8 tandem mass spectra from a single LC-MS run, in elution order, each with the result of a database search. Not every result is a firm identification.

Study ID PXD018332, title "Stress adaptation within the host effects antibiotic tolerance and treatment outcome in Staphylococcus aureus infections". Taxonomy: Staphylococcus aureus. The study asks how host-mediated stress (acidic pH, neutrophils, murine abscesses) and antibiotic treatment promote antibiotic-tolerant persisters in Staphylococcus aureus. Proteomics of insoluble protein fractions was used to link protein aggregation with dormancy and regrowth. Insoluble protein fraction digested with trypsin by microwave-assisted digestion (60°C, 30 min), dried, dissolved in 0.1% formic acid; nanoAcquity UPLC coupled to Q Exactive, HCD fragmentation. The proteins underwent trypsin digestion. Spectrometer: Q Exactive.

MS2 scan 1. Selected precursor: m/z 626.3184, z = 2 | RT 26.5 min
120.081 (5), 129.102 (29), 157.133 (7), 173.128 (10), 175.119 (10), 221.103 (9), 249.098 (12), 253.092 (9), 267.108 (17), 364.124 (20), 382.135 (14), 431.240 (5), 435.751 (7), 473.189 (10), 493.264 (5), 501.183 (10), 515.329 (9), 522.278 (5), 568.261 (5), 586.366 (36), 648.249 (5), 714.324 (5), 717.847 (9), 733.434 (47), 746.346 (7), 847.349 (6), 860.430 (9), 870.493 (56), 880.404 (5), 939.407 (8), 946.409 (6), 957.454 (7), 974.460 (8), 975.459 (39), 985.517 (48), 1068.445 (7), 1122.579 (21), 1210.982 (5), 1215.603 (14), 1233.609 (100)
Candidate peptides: {"EHDHFAQVLR": "90%"}
Explained intensity: 53%; Bond coverage: 7 of 9
Explained peaks:
120.081 5 F immonium
129.102 29 unknown
157.133 7 unknown
173.128 10 unknown
175.119 10 y(1)
221.103 9 unknown
249.098 12 b(2)-H2O
253.092 9 internal HD
267.108 17 b(2)
364.124 20 b(3)-H2O
382.135 14 b(3)
431.240 5 unknown
435.751 7 y(7)++
473.189 10 unknown
493.264 5 y(8)++
501.183 10 b(4)-H2O
515.329 9 y(4)
522.278 5 unknown
568.261 5 unknown
586.366 36 y(5)
648.249 5 b(5)-H2O
714.324 5 unknown
717.847 9 unknown
733.434 47 y(6)
746.346 7 unknown
847.349 6 b(7)-H2O
860.430 9 unknown
870.493 56 y(7)
880.404 5 unknown
939.407 8 unknown
946.409 6 b(8)-H2O
957.454 7 unknown
974.460 8 unknown
975.459 39 unknown
985.517 48 y(8)
1068.445 7 unknown
1122.579 21 y(9)
1210.982 5 unknown
1215.603 14 unknown
1233.609 100 unknown

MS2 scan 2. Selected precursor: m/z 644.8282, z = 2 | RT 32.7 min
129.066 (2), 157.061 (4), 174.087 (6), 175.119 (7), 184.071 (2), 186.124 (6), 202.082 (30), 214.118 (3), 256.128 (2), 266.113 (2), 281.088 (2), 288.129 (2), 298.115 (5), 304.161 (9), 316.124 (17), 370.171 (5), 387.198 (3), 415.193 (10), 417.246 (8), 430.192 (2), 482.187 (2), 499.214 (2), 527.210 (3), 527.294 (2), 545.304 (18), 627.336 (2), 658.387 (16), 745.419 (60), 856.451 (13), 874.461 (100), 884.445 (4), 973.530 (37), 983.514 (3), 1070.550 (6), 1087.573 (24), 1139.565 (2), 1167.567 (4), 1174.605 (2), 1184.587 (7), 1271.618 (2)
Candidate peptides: {"NSNVESIQIER": "99%"}
Explained intensity: 90%; Bond coverage: 10 of 10
Explained peaks:
129.066 2 unknown
157.061 4 unknown
174.087 6 a(2)
175.119 7 y(1)
184.071 2 b(2)-H2O
186.124 6 internal NV-CO
202.082 30 b(2)
214.118 3 internal NV
256.128 2 unknown
266.113 2 unknown
281.088 2 unknown
288.129 2 a(3)
298.115 5 b(3)-H2O
304.161 9 y(2)
316.124 17 b(3)
370.171 5 unknown
387.198 3 a(4)
415.193 10 b(4)
417.246 8 y(3)
430.192 2 internal SNVE
482.187 2 unknown
499.214 2 unknown
527.210 3 b(5)-NH3
527.294 2 y(4)-H2O
545.304 18 y(4)
627.336 2 unknown
658.387 16 y(5)
745.419 60 y(6)
856.451 13 y(7)-H2O
874.461 100 y(7)
884.445 4 unknown
973.530 37 y(8)
983.514 3 unknown
1070.550 6 y(9)-NH3
1087.573 24 y(9)
1139.565 2 unknown
1167.567 4 unknown
1174.605 2 y(10)
1184.587 7 unknown
1271.618 2 unknown

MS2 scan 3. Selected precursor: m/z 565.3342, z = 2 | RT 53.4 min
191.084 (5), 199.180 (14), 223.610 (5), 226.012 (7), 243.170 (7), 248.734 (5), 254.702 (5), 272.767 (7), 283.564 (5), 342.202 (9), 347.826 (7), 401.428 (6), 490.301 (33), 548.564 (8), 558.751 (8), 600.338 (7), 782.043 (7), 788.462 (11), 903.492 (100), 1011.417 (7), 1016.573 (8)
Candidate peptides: {"LIDAVQPFVK": "90%"}
Explained intensity: 65%; Bond coverage: 4 of 9
Explained peaks:
191.084 5 unknown
199.180 14 a(2)
223.610 5 unknown
226.012 7 unknown
243.170 7 unknown
248.734 5 unknown
254.702 5 unknown
272.767 7 unknown
283.564 5 unknown
342.202 9 b(3)
347.826 7 unknown
401.428 6 unknown
490.301 33 y(4)
548.564 8 unknown
558.751 8 unknown
600.338 7 unknown
782.043 7 unknown
788.462 11 y(7)
903.492 100 y(8)
1011.417 7 unknown
1016.573 8 y(9)

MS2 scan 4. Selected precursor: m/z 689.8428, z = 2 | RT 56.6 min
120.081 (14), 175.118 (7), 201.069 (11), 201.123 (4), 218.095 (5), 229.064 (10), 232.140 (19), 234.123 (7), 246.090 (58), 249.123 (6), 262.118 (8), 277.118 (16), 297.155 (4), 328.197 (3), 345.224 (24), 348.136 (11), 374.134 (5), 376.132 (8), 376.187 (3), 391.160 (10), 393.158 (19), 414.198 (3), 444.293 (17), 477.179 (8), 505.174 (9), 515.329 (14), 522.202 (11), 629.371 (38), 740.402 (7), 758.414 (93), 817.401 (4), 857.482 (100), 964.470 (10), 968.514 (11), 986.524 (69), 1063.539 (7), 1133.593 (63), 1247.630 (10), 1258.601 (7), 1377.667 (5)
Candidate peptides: {"SLAGGM[Oxidation]PM[Oxidation]SAIVGR": "80%", "SLAGGM[Oxidation]PM[Oxidation]SAVIGR": "5%"}
Explained peaks for the leading candidate:
120.081 14 unknown
175.118 7 y(1)
201.069 11 unknown
201.123 4 b(2)
218.095 5 unknown
229.064 10 unknown
232.140 19 y(2)
234.123 7 unknown
246.090 58 unknown
249.123 6 unknown
262.118 8 unknown
277.118 16 unknown
297.155 4 unknown
328.197 3 unknown
345.224 24 unknown
348.136 11 unknown
374.134 5 unknown
376.132 8 unknown
376.187 3 unknown
391.160 10 unknown
393.158 19 unknown
414.198 3 unknown
444.293 17 y(4)
477.179 8 unknown
505.174 9 unknown
515.329 14 y(5)
522.202 11 unknown
629.371 38 unknown
740.402 7 unknown
758.414 93 unknown
817.401 4 unknown
857.482 100 unknown
964.470 10 unknown
968.514 11 unknown
986.524 69 unknown
1063.539 7 unknown
1133.593 63 unknown
1247.630 10 unknown
1258.601 7 unknown
1377.667 5 unknown

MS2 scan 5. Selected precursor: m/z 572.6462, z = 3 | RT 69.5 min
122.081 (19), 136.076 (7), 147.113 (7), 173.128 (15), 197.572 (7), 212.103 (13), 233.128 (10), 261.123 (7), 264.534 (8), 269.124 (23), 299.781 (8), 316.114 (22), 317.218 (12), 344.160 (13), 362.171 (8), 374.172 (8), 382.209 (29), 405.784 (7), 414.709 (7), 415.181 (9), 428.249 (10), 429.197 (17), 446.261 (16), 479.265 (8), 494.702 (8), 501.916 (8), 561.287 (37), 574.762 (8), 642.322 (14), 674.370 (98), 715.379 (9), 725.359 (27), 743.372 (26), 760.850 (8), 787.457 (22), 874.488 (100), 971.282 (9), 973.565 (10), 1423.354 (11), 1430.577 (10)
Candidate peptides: {"NPGIPYTVSIIDEAVK": "98%"}
Explained intensity: 80%; Bond coverage: 13 of 15
Explained peaks:
122.081 19 unknown
136.076 7 Y immonium
147.113 7 y(1)
173.128 15 unknown
197.572 7 unknown
212.103 13 b(2)
233.128 10 internal PY-CO
261.123 7 internal PY
264.534 8 unknown
269.124 23 b(3)
299.781 8 unknown
316.114 22 internal DEA
317.218 12 y(3)
344.160 13 internal PYT-H2O
362.171 8 internal PYT
374.172 8 unknown
382.209 29 b(4)
405.784 7 unknown
414.709 7 unknown
415.181 9 internal DEAV
428.249 10 y(4)-H2O
429.197 17 internal IDEA
446.261 16 y(4)
479.265 8 b(5)
494.702 8 unknown
501.916 8 unknown
561.287 37 y(5)
574.762 8 unknown
642.322 14 b(6)
674.370 98 y(6)
715.379 9 a(7)
725.359 27 b(7)-H2O
743.372 26 b(7)
760.850 8 unknown
787.457 22 y(7)
874.488 100 y(8)
971.282 9 unknown
973.565 10 y(9)
1423.354 11 unknown
1430.577 10 unknown

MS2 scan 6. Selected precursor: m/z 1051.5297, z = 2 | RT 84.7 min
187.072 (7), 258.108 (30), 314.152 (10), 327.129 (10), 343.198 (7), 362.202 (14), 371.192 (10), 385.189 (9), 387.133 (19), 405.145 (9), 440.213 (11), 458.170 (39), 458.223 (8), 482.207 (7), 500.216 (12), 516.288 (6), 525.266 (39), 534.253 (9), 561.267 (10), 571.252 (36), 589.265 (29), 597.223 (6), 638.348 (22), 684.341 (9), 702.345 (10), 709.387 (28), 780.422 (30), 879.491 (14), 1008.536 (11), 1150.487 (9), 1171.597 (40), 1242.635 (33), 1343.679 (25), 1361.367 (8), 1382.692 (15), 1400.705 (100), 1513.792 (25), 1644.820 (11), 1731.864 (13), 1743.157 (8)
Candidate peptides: {"ADALSMIGTAYEVAALYNTK": "99%"}
Explained intensity: 78%; Bond coverage: 16 of 19
Explained peaks:
187.072 7 b(2)
258.108 30 b(3)
314.152 10 unknown
327.129 10 unknown
343.198 7 a(4)
362.202 14 y(3)
371.192 10 b(4)
385.189 9 unknown
387.133 19 unknown
405.145 9 unknown
440.213 11 b(5)-H2O
458.170 39 unknown
458.223 8 b(5)
482.207 7 unknown
500.216 12 unknown
516.288 6 unknown
525.266 39 y(4)
534.253 9 unknown
561.267 10 a(6)
571.252 36 b(6)-H2O
589.265 29 b(6)
597.223 6 unknown
638.348 22 y(5)
684.341 9 b(7)-H2O
702.345 10 b(7)
709.387 28 y(6)
780.422 30 y(7)
879.491 14 y(8)
1008.536 11 y(9)
1150.487 9 unknown
1171.597 40 y(10)
1242.635 33 y(11)
1343.679 25 y(12)
1361.367 8 unknown
1382.692 15 y(13)-H2O
1400.705 100 y(13)
1513.792 25 y(14)
1644.820 11 y(15)
1731.864 13 y(16)
1743.157 8 unknown

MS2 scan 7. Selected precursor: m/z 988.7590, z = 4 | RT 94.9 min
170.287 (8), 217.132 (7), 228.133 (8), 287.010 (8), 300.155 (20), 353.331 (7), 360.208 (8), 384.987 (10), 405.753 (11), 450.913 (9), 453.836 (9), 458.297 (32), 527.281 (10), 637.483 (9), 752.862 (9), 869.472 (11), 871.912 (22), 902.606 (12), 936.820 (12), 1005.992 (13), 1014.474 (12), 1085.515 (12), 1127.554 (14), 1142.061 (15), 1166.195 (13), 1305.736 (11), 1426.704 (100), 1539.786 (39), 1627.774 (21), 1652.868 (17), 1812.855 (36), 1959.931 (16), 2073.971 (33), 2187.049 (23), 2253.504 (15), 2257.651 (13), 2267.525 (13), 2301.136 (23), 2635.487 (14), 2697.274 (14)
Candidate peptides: {"DALLEELNKGDLDLIILNFANPDM[Oxidation]VGHSGMLEPTIK": "45%", "DALLEELNKGDLDLIILNFANPDMVGHSGM[Oxidation]LEPTIK": "45%"}
Explained peaks for the leading candidate:
170.287 8 unknown
217.132 7 unknown
228.133 8 internal LN
287.010 8 unknown
300.155 20 b(3)
353.331 7 unknown
360.208 8 unknown
384.987 10 unknown
405.753 11 unknown
450.913 9 unknown
453.836 9 unknown
458.297 32 y(4)
527.281 10 unknown
637.483 9 unknown
752.862 9 unknown
869.472 11 unknown
871.912 22 unknown
902.606 12 unknown
936.820 12 unknown
1005.992 13 unknown
1014.474 12 unknown
1085.515 12 y(20)-NH3++
1127.554 14 unknown
1142.061 15 y(21)-NH3++
1166.195 13 unknown
1305.736 11 unknown
1426.704 100 b(13)
1539.786 39 b(14)
1627.774 21 y(15)
1652.868 17 b(15)
1812.855 36 y(17)
1959.931 16 y(18)
2073.971 33 y(19)
2187.049 23 y(20)
2253.504 15 unknown
2257.651 13 unknown
2267.525 13 unknown
2301.136 23 unknown
2635.487 14 unknown
2697.274 14 unknown

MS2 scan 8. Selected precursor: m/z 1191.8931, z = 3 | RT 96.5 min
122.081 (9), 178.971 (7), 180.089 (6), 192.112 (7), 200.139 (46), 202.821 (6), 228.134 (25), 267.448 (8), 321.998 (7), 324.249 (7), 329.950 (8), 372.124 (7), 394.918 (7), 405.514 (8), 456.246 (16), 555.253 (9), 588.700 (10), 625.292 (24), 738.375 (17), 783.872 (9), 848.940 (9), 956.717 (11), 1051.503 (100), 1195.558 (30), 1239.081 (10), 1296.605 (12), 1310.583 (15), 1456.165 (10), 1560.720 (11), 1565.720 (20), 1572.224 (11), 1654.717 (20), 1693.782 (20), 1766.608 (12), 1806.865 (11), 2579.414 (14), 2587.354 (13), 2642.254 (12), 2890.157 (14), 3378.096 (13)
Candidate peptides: {"NILDFSDYEHFALQILTNEDGSPSEIAESYR": "90%"}
Explained intensity: 56%; Bond coverage: 11 of 30
Explained peaks:
122.081 9 unknown
178.971 7 unknown
180.089 6 unknown
192.112 7 unknown
200.139 46 a(2)
202.821 6 unknown
228.134 25 b(2)
267.448 8 unknown
321.998 7 unknown
324.249 7 unknown
329.950 8 unknown
372.124 7 unknown
394.918 7 unknown
405.514 8 unknown
456.246 16 b(4)
555.253 9 unknown
588.700 10 unknown
625.292 24 y(5)
738.375 17 y(6)
783.872 9 unknown
848.940 9 unknown
956.717 11 unknown
1051.503 100 y(9)
1195.558 30 y(11)
1239.081 10 unknown
1296.605 12 unknown
1310.583 15 y(12)
1456.165 10 unknown
1560.720 11 unknown
1565.720 20 b(13)
1572.224 11 unknown
1654.717 20 y(15)
1693.782 20 b(14)
1766.608 12 unknown
1806.865 11 b(15)
2579.414 14 unknown
2587.354 13 unknown
2642.254 12 unknown
2890.157 14 unknown
3378.096 13 unknown